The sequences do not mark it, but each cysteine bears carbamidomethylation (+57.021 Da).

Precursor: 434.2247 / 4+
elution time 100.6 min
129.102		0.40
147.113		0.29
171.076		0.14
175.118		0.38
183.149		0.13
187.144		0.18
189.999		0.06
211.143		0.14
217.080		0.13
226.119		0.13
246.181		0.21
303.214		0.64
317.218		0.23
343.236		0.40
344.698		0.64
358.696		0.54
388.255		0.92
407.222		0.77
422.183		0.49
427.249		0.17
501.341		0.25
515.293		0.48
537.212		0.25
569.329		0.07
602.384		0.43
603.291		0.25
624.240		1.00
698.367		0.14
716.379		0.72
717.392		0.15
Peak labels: 175.118 y1 +R | 422.183 y3 +SC | 537.212 y4 +D | 624.240 y5 +S | 603.291 b6 | 716.379 b7 +I | 358.696 b7^2 | 407.222 b8^2 +P | 698.367 b7-18 | 183.149 internal IP-28 | 211.143 internal IP
Candidate: HVHATGIPLALSDSCR
Probability correct: 0.90
Next best: none found
Modified residues: only the fixed ones
Monoisotopic mass: 1732.8679 Da
Precursor mass error: +1.0 ppm
Matched intensity: 45%
Bonds covered: 7 of 15
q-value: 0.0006
Source protein: 2-ketogluconokinase (kguK, Q88HH9)
Protein's organism: Pseudomonas putida
Probably mixed in: KTLPEETLAAVK, charge 3, m/z 433.92; its peaks: 147.113 y1 | 246.181 y2 | 317.218 y3 | 343.236 b3 | 388.255 y4 | 501.341 y5 | 569.329 b5 | 602.384 y6

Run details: Taxon: Pseudomonas putida KT2440. Recorded for this sample: strain: PaW85 (KT2440 isogenic); material: whole cells; genotype: truA deletion; medium: M9 glucose + casamino acids; time: mid-log phase. The protease used was trypsin. Recorded on LTQ Orbitrap XL.